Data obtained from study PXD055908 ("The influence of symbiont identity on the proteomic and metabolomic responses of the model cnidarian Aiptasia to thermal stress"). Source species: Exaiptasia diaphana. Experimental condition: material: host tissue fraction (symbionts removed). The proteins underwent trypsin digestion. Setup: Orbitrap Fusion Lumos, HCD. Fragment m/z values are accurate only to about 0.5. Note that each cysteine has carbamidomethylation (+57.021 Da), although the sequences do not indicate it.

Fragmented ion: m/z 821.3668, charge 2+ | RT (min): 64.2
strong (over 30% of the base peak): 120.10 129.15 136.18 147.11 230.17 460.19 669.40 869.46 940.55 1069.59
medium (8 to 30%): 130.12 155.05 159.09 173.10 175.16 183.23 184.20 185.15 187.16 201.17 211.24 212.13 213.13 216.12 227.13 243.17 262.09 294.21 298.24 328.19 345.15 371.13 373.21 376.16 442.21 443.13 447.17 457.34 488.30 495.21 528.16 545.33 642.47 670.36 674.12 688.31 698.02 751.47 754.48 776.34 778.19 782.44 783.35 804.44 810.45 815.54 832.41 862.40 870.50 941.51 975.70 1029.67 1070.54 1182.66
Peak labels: 147.11 = y1, 294.21 = y2, 457.34 = y3, 669.40 = y5, 782.44 = y6, 869.46 = y7, 940.55 = y8, 1069.59 = y9, 1182.66 = y10, 230.17 = b2, 345.15 = b3, 460.19 = b4, 129.15 = y1-H2O, 212.13 = b2-H2O, 213.13 = b2-NH3, 328.19 = b3-NH3, 442.21 = b4-H2O, 443.13 = b4-NH3, 545.33 = a5, 832.41 = a8, 120.10 = Imm-F, 136.18 = Imm-Y, 670.36 = y5 isotope, 870.50 = y7 isotope, 941.51 = y8 isotope
Proposed sequence: DNDDIEASLPDYFK - 99%
Chemical formula: C72H104N16O28
Calculated monoisotopic mass: 1640.7206 Da
Intensity explained: 54%
Cleavages seen: 11 of 13
Protein match: PH domain-containing protein (A0A913XMG6)
Position in protein: 384-397
Protein's organism: Exaiptasia diaphana
Neutral mass: 1640.719 Da